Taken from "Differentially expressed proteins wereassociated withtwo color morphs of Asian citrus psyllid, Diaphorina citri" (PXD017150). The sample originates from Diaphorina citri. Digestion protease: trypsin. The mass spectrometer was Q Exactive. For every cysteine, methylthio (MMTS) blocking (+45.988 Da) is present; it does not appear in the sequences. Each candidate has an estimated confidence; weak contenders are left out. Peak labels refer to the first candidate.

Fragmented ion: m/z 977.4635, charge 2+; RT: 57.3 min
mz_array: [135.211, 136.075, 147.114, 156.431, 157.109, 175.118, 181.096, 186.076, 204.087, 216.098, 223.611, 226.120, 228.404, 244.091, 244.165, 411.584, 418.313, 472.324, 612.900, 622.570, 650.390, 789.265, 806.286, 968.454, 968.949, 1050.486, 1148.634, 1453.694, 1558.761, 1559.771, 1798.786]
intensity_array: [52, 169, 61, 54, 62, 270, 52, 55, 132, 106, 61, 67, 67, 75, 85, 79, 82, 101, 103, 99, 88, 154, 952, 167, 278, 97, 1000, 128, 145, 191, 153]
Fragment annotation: 136.075 imm Y; 157.109 y1-H2O; 175.118 y1; 472.324 y4; 789.265 b7-NH3; 806.286 b7; 968.454 parent-H2O²⁺; 968.949 parent-NH3²⁺; 1148.634 y10
What it could be:
- RPSSNCDPYSVTEALIR 0.60
- none of these 0.40
Observed mass: 1952.912 Da